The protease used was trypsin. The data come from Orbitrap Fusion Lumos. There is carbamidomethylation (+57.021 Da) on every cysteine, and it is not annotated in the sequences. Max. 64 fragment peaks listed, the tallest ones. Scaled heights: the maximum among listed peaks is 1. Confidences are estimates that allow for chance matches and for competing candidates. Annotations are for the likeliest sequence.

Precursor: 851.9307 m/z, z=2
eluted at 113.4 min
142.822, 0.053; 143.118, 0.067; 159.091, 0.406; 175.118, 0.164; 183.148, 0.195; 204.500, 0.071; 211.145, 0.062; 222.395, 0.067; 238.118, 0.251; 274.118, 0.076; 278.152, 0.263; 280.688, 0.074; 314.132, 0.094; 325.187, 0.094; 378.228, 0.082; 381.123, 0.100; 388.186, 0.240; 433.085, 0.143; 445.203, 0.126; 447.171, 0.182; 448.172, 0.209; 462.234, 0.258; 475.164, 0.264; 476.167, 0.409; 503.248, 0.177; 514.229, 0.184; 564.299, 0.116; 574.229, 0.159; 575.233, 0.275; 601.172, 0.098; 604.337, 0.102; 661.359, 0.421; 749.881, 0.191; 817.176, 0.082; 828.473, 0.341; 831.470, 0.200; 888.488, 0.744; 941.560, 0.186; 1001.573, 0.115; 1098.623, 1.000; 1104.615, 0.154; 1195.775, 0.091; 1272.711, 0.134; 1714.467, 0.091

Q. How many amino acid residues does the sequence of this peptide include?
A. 17 residues in total.

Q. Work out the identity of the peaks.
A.
ion	m/z
y1 +R	175.118
y6	604.337
y7 +G	661.359
y9 +GI	831.470
y10 +G	888.488
y11 +L	1001.573
y12 +P	1098.623
b3 +[-17.0265]-QIY	388.186
b4 +G	445.203
internal-PLGG	325.187
internal-YGC	381.123

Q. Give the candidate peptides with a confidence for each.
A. [-17.0265]-QIYGCPLGGIGGGTITR (99%)

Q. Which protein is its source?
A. Non-lysosomal glucosylceramidase (GBA2, Q9HCG7), residues 148 to 164.

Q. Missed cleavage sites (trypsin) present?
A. No, none.

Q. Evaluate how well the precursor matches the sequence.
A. Error -2.3 ppm vs. calculated m/z 851.9327.

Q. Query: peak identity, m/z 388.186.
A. m/z 388.186 is labelled b3, which refers to the first 3 residues (QIY), charge 1+.